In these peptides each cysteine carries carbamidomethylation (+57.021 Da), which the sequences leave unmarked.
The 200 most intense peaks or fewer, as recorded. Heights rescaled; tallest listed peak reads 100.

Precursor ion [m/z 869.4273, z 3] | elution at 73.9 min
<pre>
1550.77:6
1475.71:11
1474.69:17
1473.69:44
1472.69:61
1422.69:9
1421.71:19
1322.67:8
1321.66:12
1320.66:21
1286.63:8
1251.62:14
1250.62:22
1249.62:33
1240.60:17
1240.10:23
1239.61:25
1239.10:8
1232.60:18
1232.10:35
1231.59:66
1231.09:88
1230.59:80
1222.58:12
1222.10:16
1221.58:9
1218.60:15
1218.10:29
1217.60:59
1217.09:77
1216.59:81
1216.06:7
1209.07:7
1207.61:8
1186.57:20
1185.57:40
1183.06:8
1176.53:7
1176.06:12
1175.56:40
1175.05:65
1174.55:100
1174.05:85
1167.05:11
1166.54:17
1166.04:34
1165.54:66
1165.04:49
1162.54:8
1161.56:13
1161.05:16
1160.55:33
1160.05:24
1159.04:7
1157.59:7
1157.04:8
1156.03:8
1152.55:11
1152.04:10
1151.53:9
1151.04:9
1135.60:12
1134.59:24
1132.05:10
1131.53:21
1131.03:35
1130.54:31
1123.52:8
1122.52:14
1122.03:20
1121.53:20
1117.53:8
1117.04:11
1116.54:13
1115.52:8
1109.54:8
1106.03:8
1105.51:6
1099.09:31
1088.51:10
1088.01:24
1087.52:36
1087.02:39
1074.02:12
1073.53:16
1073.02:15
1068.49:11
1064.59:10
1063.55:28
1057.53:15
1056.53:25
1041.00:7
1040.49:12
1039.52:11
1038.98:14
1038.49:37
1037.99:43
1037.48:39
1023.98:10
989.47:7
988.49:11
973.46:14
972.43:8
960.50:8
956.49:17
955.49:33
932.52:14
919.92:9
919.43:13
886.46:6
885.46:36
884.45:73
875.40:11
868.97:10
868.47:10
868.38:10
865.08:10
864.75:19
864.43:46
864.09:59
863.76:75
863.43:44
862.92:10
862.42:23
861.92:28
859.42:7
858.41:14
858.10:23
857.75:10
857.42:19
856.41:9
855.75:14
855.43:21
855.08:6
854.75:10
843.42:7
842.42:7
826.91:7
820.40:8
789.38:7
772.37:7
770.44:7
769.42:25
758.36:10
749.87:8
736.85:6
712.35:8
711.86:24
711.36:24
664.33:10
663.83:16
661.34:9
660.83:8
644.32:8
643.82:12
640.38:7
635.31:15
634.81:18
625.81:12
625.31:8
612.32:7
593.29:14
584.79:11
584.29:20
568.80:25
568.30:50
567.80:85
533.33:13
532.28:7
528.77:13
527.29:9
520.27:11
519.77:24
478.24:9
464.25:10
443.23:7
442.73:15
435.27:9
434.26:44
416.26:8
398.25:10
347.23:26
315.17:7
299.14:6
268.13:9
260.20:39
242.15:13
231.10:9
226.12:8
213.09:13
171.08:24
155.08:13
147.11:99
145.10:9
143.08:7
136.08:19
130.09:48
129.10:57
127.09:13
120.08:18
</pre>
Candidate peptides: {"LQRELEDATETADAMNREVSSLK": "high"}
Chemical formula: C106H180N32O42S
Precursor mass error: -2.0 ppm
Backbone bonds with an ion: 19 of 22
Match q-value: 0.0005
Source protein: Myosin-9 (Myh9, Q8VDD5)
Species: Mus musculus
Labelled peaks: 147.11 -> y1, 260.20 -> y2, 347.23 -> y3, 434.26 -> y4, 533.33 -> y5, 932.52 -> y8, 1063.55 -> y9, 532.28 -> y9^2, 1134.59 -> y10, 567.80 -> y10^2, 1249.62 -> y11, 625.31 -> y11^2, 1320.66 -> y12, 660.83 -> y12^2, 1421.71 -> y13, 711.36 -> y13^2, 1550.77 -> y14, 861.92 -> y16^2, 919.43 -> y17^2, 1040.49 -> y19^2, 1183.06 -> y21^2, 242.15 -> b2, 398.25 -> b3, 527.29 -> b4, 640.38 -> b5, 769.42 -> b6, 884.45 -> b7, 442.73 -> b7^2, 955.49 -> b8, 478.24 -> b8^2, 1056.53 -> b9, 528.77 -> b9^2, 1185.57 -> b10, 593.29 -> b10^2, 1286.63 -> b11, 643.82 -> b11^2, 1472.69 -> b13, 736.85 -> b13^2, 772.37 -> b14^2, 1037.48 -> b18^2, 1087.02 -> b19^2, 1130.54 -> b20^2, 1174.05 -> b21^2, 1230.59 -> b22^2, 129.10 -> y1-H2O, 130.09 -> y1-NH3, 1039.52 -> b9-NH3, 519.77 -> b9-H2O^2, 584.29 -> b10-H2O^2, 634.81 -> b11-H2O^2, 1121.53 -> b20-H2O^2, 1165.04 -> b21-H2O^2, 1221.58 -> b22-H2O^2, 863.43 -> parent-H2O^3, 213.09 -> int TE-H2O, 231.10 -> int TE, 435.27 -> y4+i, 443.23 -> b7^2+i, 520.27 -> b9-H2O^2+i, 568.30 -> y10^2+i, 568.80 -> y10^2+2i, 584.79 -> b10-H2O^2+i, 635.31 -> b11-H2O^2+i, 644.32 -> b11^2+i, 661.34 -> y12^2+i, 862.42 -> y16^2+i, 862.92 -> y16^2+2i, 863.76 -> parent-H2O^3+i, 864.09 -> parent-H2O^3+2i, 864.43 -> parent-H2O^3+3i, 885.46 -> b7+i, 886.46 -> b7+2i, 956.49 -> b8+i, 1037.99 -> b18^2+i, 1038.49 -> b18^2+2i, 1057.53 -> b9+i, 1087.52 -> b19^2+i, 1088.01 -> b19^2+2i, 1088.51 -> b19^2+3i, 1122.03 -> b20-H2O^2+i, 1122.52 -> b20-H2O^2+2i, 1135.60 -> y10+i, 1165.54 -> b21-H2O^2+i, 1166.04 -> b21-H2O^2+2i, 1166.54 -> b21-H2O^2+3i, 1174.55 -> b21^2+i, 1175.05 -> b21^2+2i, 1175.56 -> b21^2+3i, 1186.57 -> b10+i, 1231.09 -> b22^2+i, 1231.59 -> b22^2+2i, 1232.10 -> b22^2+3i, 1250.62 -> y11+i, 1251.62 -> y11+2i, 1321.66 -> y12+i, 1322.67 -> y12+2i, 1473.69 -> b13+i, 1474.69 -> b13+2i

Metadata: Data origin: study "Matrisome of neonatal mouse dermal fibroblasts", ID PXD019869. Taxonomy: Mus musculus. Recorded for this sample: material: extracellular matrix deposited by neonatal dermal fibroblasts; genotype: wild type; extract: decellularized matrix, urea solubilized, deglycosylated, Lys-C/trypsin digest. Peptides were generated by digestion with trypsin. Source instrument: LTQ Orbitrap Velos.